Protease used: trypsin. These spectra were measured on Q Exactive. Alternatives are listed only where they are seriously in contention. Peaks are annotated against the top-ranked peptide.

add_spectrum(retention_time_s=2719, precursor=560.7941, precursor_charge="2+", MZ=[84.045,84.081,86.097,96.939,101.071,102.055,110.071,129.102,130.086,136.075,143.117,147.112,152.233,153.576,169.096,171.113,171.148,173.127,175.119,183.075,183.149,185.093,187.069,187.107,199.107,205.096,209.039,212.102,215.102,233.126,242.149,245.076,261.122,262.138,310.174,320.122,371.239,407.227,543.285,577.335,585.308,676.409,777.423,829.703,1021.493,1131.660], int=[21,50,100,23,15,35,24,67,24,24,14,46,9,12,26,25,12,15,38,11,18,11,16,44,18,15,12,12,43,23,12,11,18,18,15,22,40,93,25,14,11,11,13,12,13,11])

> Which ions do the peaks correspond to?
84.045: imm E-H2O | 84.081: imm K-NH3 | 86.097: imm L/I | 102.055: imm E | 129.102: y1-H2O | 130.086: y1-NH3 | 136.075: imm Y | 147.112: y1 | 187.107: a2 | 215.102: b2 | 310.174: y2 | 407.227: y3 | 577.335: y5

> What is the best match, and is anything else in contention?
VDETVGLPYK
Confidence: high

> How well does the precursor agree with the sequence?
m/z calculated: 560.7979. Resulting error: -6.7 ppm.